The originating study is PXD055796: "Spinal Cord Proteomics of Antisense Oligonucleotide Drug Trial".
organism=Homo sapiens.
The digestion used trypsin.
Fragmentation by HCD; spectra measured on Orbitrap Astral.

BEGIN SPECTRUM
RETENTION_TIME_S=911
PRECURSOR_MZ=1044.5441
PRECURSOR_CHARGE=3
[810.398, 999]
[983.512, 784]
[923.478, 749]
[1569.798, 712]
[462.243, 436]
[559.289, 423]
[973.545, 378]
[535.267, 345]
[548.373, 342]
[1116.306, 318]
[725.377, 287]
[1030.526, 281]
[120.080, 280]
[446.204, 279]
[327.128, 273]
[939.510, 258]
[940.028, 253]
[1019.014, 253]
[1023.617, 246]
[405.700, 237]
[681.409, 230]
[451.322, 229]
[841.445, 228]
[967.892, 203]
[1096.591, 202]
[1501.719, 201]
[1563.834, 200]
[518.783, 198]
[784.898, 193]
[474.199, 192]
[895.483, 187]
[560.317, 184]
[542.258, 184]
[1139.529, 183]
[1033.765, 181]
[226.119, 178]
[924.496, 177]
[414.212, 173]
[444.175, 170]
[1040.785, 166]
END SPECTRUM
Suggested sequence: [TMTpro]-DDQFLLDGQLLPDNFIAAC[Carbamidomethyl]TEK[TMTpro] [0.90]
Modifications: a TMTpro tag on the N-terminus, carbamidomethylation on C19 and a TMTpro tag on K22
Chemical formula: C127[13C]14H221N29[15N]4O44S
Calculated monoisotopic mass: 3130.6142 Da
Explained intensity: 45%
Bonds covered: 9 of 21
Species: Homo sapiens
Neutral mass: 3130.610 Da
Fragment assignments: 451.322 = y1, 681.409 = y3, 841.445 = y4, 983.512 = y6, 1096.591 = y7, 1569.798 = y11, 535.267 = b2, 810.398 = b4, 923.478 = b5, 895.483 = a5, 327.128 = internal-PDN, 474.199 = internal-PDNF, 120.080 = immonium F